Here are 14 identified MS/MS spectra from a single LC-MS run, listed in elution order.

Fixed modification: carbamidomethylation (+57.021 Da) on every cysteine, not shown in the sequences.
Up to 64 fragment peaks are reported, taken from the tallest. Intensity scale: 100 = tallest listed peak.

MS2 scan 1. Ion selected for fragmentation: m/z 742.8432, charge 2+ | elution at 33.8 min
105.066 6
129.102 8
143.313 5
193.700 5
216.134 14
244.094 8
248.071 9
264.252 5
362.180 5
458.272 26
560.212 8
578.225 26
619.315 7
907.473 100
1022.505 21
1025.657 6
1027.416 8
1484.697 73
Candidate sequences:
1. SCSKDPSGAHPSVR (90%)
Bonds covered: 4 of 13
Order not shown by the fragments: S1-C2, S3-K4, P6-H10, P11-R14
Fragment annotation:
mz,ion
907.473,y9
1484.697,prec
578.225,b5
458.272,y4
1022.505,y10
216.134,int(SK)
248.071,b2
1027.416,b10
560.212,b5-H2O
619.315,y12 2+

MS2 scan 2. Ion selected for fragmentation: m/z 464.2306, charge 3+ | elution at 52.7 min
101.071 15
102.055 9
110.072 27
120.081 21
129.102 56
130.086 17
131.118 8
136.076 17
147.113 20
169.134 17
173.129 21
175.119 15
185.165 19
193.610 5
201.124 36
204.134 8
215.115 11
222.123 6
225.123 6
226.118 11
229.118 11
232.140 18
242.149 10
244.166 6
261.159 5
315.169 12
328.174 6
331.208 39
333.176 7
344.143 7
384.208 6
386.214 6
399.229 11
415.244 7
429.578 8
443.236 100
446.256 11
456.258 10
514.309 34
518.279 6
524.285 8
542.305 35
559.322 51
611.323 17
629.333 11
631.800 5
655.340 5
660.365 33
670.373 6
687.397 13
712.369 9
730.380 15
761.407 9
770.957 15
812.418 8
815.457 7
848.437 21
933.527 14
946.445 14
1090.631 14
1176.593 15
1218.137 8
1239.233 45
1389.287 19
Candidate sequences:
1. KDLDYTHLEEK (90%)
Bonds covered: 4 of 10
Order not shown by the fragments: D2-T6, L8-E10
Fragment annotation:
mz,ion
129.102,y1-H2O
110.072,imm. H
147.113,y1
136.076,imm. Y
130.086,y1-NH3
226.118,b2-H2O
102.055,imm. E
518.279,y4
328.174,y5 2+
631.800,y10 2+
655.340,y5
Probably mixed in: RTQGVSTTDLVGR (3+), giving y1 175.119, y2 232.140, y3 331.208, b3 386.214, b4 443.236, b5 542.305, y5 559.322, b6 629.333, y6 660.365, b7 730.380

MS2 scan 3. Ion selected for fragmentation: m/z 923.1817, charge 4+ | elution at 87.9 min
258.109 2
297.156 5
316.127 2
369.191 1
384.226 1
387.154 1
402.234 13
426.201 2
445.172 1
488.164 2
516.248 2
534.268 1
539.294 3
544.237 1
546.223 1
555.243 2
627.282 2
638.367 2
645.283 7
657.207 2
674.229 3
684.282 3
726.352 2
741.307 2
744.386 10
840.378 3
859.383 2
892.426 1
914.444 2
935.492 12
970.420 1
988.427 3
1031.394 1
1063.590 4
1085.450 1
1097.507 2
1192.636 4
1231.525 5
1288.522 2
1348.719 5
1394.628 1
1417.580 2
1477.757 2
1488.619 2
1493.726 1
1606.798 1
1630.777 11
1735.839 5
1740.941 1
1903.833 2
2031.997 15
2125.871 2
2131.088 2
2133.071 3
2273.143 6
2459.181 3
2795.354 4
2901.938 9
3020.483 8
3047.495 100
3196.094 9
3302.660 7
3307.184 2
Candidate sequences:
1. VTWEEVDENEGEAAVPAQEEEGVEKPAEVHPTGK (99%)
Bonds covered: 20 of 33
Order not shown by the fragments: V1-E4, V6-D7, N9-E10, P16-Q18, G22-V23, P26-E28, P31-K34
Fragment annotation:
mz,ion
2031.997,y19
402.234,y4
935.492,y9
645.283,b5
2273.143,y22
1348.719,y13
1735.839,y16
1231.525,b10
297.156,int(PAQ)
1063.590,y10
1192.636,y11
684.282,int(PAQEEE)
539.294,y5
2459.181,y24
988.427,b8
258.109,int(GEA)
638.367,y6
627.282,b5-H2O
488.164,int(DENE)
1477.757,y14
726.352,b6-H2O
859.383,b7
2131.088,y20
555.243,int(PAQEE)
1288.522,b11
1488.619,b13
1417.580,b12
426.201,int(PAQE)
516.248,b4
546.223,int(TWEE)
369.191,b3-H2O
1606.798,y15
534.268,int(PAEVH)
445.172,int(WEE)
544.237,int(WEEV)
384.226,y4-H2O
970.420,b8-H2O
387.154,int(QEE)
1085.450,b9-NH3

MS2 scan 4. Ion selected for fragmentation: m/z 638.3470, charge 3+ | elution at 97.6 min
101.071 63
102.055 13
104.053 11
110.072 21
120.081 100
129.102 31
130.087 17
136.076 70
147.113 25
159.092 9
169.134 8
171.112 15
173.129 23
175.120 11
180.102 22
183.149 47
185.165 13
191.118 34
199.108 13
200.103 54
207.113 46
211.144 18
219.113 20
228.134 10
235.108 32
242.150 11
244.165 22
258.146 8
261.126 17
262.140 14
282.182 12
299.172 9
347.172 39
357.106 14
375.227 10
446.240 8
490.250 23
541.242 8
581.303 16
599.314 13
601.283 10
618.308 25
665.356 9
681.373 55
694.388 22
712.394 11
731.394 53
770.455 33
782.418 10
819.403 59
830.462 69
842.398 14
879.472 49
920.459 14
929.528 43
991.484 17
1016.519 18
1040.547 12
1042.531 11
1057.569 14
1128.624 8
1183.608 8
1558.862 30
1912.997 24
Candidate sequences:
1. QATLGAGLPIATPCTTVNK (90%)
Bonds covered: 7 of 18
Order not shown by the fragments: Q1-A2, T3-G7, P9-I10, P13-N18
Fragment annotation:
mz,ion
101.071,a1
819.403,y7
200.103,b2
129.102,y1-H2O
147.113,y1
694.388,b8-H2O
130.087,y1-NH3
991.484,y9
581.303,b7-H2O
920.459,y8
599.314,b7
282.182,int(PIA)
712.394,b8
242.150,int(LGA)
299.172,int(LGAG)
1183.608,y11-H2O
Probably mixed in: FAQVVLQDLDK (2+), giving b2 219.113, y2 262.140, b3 347.172, y3 375.227, b4 446.240, y4 490.250, y5 618.308, y6 731.394, y7 830.462, y8 929.528, y10 1128.624

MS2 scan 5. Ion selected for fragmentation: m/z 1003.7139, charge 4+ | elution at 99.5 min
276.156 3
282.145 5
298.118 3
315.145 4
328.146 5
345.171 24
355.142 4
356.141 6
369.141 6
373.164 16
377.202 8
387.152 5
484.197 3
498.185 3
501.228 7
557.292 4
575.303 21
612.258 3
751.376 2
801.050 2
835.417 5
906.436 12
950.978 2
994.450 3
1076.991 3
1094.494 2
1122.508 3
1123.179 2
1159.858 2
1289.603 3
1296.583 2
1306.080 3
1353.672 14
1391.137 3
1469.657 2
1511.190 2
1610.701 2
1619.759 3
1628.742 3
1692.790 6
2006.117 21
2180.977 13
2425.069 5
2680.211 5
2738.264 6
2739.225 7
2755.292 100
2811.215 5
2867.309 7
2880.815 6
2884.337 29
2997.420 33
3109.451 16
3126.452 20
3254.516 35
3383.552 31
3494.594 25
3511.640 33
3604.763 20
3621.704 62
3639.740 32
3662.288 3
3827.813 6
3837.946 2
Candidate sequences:
1. WWQQEEQLEPEESREEVSFPDRQYAPYPTTEK (90%)
Bonds covered: 12 of 31
Order not shown by the fragments: E6-Q7, P10-D21, R22-A25, P26-Y27, P28-T29, E31-K32
Fragment annotation:
mz,ion
2755.292,y23
3621.704,y30-H2O
3254.516,y27
3511.640,y29
2997.420,y25
3639.740,y30
3383.552,y28
2884.337,y24
3494.594,y29-NH3
345.171,a2
575.303,y5
373.164,b2
1353.672,y11
377.202,y3
2867.309,y24-NH3
501.228,b3
2738.264,y23-NH3
369.141,int(QEE-H2O)
835.417,y7
387.152,int(QEE)
315.145,int(WQ)
557.292,y5-H2O
612.258,b4-NH3
276.156,y2
484.197,b3-NH3
1628.742,b26-H2O 2+

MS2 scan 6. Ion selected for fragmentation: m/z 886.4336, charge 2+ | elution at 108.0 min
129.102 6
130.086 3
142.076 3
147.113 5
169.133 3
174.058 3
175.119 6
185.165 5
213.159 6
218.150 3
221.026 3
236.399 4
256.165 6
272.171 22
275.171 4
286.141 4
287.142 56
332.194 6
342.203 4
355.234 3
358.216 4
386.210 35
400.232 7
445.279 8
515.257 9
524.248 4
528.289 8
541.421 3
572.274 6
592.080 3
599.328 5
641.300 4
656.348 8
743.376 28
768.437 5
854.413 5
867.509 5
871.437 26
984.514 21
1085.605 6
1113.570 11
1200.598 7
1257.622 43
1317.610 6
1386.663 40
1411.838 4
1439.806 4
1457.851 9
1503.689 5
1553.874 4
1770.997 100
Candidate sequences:
1. [Acetyl]-MLVEGSELQSGAQQPR (99%)
Bonds covered: 15 of 15
Order not shown by the fragments: none
Fragment annotation:
mz,ion
287.142,b2
1257.622,y12
1386.663,y13
386.210,b3
743.376,y7
871.437,y8
272.171,y2
984.514,y9
1113.570,y10
515.257,b4
528.289,y4
656.348,y6
1200.598,y11
400.232,y3
572.274,b5
213.159,int(LV)
175.119,y1
185.165,int(LV-CO)
599.328,y5
854.413,y8-NH3
286.141,int(VEG)
342.203,int(LVE)
358.216,a3
641.300,b6-H2O
174.058,b1

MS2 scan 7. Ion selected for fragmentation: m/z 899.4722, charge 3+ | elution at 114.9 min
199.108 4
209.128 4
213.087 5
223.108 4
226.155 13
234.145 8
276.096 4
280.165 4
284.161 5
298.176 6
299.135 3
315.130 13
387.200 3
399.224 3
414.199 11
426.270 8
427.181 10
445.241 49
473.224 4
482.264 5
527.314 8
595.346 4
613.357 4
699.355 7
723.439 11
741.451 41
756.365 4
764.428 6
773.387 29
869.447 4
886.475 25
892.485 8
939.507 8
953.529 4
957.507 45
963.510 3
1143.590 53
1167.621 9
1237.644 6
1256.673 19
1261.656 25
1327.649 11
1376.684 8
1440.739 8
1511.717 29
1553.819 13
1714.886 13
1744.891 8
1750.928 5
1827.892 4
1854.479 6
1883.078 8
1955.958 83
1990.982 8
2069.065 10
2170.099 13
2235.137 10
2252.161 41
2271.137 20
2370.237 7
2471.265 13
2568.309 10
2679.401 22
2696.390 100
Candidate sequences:
1. KPTVTTIPDVDCLLWAIGRDPNSK (99%)
Bonds covered: 17 of 23
Order not shown by the fragments: P8-D9, V10-D11, G18-D20, P21-N22, S23-K24
Fragment annotation:
mz,ion
2696.390,prec
1955.958,y17
1143.590,y10
445.241,y4
957.507,y9
2252.161,b20
741.451,b7
773.387,y7
886.475,y8
2271.137,y20
1256.673,y11
2471.265,y22
226.155,b2
2170.099,y19
1553.819,b14
723.439,b7-H2O
1327.649,b12
2568.309,y23
2069.065,y18
2235.137,b20-NH3
427.181,int(PDVD)
1167.621,b11
426.270,b4
939.507,y9-H2O
234.145,y2
1440.739,b13
527.314,b5
2370.237,y21
298.176,int(PTV)
213.087,int(PD)
280.165,int(PTV-H2O)
613.357,int(PTVTTI)
869.447,y8-NH3
209.128,b2-NH3
953.529,b9
756.365,y7-NH3
199.108,int(PT)
299.135,int(PNS)
387.200,y7 2+
399.224,int(PTVT)

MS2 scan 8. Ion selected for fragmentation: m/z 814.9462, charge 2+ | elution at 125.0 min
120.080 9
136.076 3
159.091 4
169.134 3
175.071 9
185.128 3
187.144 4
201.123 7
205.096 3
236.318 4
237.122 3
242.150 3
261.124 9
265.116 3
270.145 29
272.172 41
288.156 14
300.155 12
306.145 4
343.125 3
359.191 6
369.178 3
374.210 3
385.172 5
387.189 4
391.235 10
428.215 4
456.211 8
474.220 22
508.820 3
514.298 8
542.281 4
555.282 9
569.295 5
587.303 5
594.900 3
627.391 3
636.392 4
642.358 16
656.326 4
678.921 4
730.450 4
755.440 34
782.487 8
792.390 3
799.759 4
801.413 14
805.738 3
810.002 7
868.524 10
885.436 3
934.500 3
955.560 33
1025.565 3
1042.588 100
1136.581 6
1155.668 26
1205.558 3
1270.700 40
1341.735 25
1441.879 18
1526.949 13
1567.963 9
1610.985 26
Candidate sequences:
1. SSLADISSLLQIEPR (99%)
Bonds covered: 11 of 14
Order not shown by the fragments: I12-E13, P14-R15
Fragment annotation:
mz,ion
1042.588,y9
272.172,y2
1270.700,y11
755.440,y6
955.560,y8
270.145,b3-H2O
1155.668,y10
1341.735,y12
474.220,b5
642.358,y5
288.156,b3
300.155,int(LAD)
868.524,y7
175.071,b2
456.211,b5-H2O
514.298,y4
201.123,int(SL)
359.191,b4
569.295,b6-H2O
587.303,b6
656.326,b7-H2O
387.189,int(SLAD)
242.150,int(LQ)
1025.565,y9-NH3
185.128,int(LA)

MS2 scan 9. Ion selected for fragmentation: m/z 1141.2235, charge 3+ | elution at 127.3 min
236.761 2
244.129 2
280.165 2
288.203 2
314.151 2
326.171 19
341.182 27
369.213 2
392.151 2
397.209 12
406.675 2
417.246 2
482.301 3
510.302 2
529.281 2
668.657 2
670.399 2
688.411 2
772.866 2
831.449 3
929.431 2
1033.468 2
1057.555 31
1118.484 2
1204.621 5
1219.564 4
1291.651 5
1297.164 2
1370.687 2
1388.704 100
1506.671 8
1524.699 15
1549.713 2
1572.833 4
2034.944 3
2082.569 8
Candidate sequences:
1. SSMPAGSVTHYGYSVPLDALPSFPETLAEELR (90%)
Bonds covered: 10 of 31
Order not shown by the fragments: S1-Y11, G12-V15, P16-D18, A19-L20, P24-E25, T26-E29, L31-R32
Fragment annotation:
mz,ion
1388.704,y12
1057.555,y9
326.171,int(PLD)
1524.699,b15
397.209,int(PLDA)
1506.671,b15-H2O
1204.621,y10
1291.651,y11
1572.833,y14
831.449,y7
288.203,y2
244.129,int(GSV)
529.281,y9 2+
1118.484,b11
1370.687,y12-H2O
417.246,y3
369.213,int(ALPS)

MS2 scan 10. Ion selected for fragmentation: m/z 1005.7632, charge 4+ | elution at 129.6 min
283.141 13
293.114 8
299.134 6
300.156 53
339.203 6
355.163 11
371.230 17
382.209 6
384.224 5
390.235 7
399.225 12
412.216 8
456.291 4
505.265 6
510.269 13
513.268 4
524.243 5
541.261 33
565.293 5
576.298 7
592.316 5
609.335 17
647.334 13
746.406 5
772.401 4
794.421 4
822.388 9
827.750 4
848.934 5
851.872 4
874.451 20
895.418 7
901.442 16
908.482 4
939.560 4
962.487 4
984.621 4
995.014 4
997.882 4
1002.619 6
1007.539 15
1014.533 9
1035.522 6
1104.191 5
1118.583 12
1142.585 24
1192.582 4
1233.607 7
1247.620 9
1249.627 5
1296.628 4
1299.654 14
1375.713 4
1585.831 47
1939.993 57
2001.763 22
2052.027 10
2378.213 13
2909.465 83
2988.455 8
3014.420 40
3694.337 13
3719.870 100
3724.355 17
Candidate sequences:
1. AIDVPGQVQVYELQPSNLEPEQPLQEIMGAVAADKDK (90%)
Bonds covered: 16 of 36
Order not shown by the fragments: A1-D3, P5-Q9, Y11-E12, L13-E19, P20-Q22, P23-L24, I27-M28, G29-A30, K35-K37
Fragment annotation:
mz,ion
1939.993,y18
300.156,b3
1585.831,y15
541.261,int(PSNLE)
874.451,y9
371.230,a4
609.335,int(PGQVQV)
1007.539,b10
1299.654,b12
647.334,y6
283.141,int(PGQ)
510.269,int(PGQVQ)
399.225,b4
1118.583,y11
355.163,int(PEQ)
2052.027,y19-NH3
1247.620,y12
412.216,int(PSNL)
390.235,y3
576.298,y5
382.209,int(VPGQ)
505.265,y4
299.134,int(PSN)
339.203,int(LQP)
746.406,y7
848.934,y16-NH3 2+
1375.713,y13
908.482,b9

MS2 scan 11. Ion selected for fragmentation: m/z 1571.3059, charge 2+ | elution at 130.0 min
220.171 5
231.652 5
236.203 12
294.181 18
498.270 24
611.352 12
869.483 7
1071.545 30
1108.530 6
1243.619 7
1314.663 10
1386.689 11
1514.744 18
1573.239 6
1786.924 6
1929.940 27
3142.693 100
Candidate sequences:
1. RTGPAATTLSDTAAAESLVDSSEVTVIGFFK (90%)
Bonds covered: 8 of 30
Order not shown by the fragments: R1-L9, S10-D11, T12-A13, A15-E16, S17-V26, G28-F29, F30-K31
Fragment annotation:
mz,ion
1071.545,b11
498.270,y4
1514.744,b16
294.181,y2
611.352,y5
1314.663,b14
869.483,b9
1243.619,b13

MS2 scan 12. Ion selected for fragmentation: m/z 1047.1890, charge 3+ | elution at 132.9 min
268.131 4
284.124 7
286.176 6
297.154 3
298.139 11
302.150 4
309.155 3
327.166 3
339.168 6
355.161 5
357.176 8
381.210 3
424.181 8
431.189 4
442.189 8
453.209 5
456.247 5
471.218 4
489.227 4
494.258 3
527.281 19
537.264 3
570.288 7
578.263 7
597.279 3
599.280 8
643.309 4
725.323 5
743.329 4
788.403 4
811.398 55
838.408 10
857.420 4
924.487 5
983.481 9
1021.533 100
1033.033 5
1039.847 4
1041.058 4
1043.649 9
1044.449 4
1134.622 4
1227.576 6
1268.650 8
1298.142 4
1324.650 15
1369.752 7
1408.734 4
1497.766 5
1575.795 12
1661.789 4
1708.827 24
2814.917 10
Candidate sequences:
1. SVSASGVSGETTSIPGFPAEGSIPLPADFFSK (90%)
Bonds covered: 9 of 31
Order not shown by the fragments: S1-G6, V7-F17, A19-S22, P26-A27, D28-F29, F30-K32
Fragment annotation:
mz,ion
1021.533,y9
811.398,y7
1575.795,y15
298.139,int(PAE)
599.280,int(PGFPAE)
442.189,int(PAEGS)
284.124,int(PAD)
578.263,int(PADFF)
570.288,b7-H2O
355.161,int(PAEG)
924.487,y8
302.150,int(PGF)
1134.622,y10
788.403,y15 2+
643.309,y5
1661.789,b18
431.189,int(PADF)
489.227,b6
471.218,b6-H2O
494.258,int(PLPAD)
327.166,b4-H2O
381.210,y3

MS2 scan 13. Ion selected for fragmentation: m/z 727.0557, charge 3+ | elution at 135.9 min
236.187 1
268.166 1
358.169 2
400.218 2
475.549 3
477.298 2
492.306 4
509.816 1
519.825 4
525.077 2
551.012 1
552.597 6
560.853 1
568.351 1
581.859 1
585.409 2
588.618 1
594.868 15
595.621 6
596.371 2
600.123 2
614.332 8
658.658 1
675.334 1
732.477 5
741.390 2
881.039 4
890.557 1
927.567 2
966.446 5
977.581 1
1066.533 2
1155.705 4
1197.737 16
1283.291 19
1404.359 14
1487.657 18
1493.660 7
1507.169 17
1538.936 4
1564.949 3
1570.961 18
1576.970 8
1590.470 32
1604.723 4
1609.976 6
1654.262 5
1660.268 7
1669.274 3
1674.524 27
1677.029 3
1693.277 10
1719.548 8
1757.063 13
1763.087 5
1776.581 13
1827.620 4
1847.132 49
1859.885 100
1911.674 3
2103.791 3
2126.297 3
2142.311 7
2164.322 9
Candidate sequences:
1. GIQTLADPGSFDSSAFALLLR (90%)
Bonds covered: 5 of 20
Order not shown by the fragments: G1-T4, L5-D12, S14-A15, A17-R21
Fragment annotation:
mz,ion
732.477,y6
585.409,y5
400.218,b4
977.581,y9
890.557,y8

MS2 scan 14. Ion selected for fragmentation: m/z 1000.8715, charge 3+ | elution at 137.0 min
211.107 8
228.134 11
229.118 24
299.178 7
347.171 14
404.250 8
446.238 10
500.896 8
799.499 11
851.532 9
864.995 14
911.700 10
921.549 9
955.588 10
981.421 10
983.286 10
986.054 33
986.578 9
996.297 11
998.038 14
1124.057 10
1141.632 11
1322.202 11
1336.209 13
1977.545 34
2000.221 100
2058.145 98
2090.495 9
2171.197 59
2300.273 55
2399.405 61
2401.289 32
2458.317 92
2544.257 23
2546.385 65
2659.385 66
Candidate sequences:
1. EVLNSGTELSEIEPNVFLRPFLEVIR (90%)
Bonds covered: 10 of 25
Order not shown by the fragments: E1-V2, N4-S5, E13-R26
Fragment annotation:
mz,ion
2058.145,y17
2458.317,y21
2659.385,y23
2171.197,y18
2300.273,y19
986.054,y16 2+
2401.289,y20
229.118,b2
864.995,y14 2+
1141.632,y19-H2O 2+
228.134,int(LN)
921.549,y15 2+
211.107,b2-H2O

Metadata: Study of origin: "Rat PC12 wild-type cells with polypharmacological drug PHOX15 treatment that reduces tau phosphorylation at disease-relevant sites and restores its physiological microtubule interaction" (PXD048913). The sample originates from Rattus norvegicus. Protein cleavage by trypsin. Instrument: Q Exactive.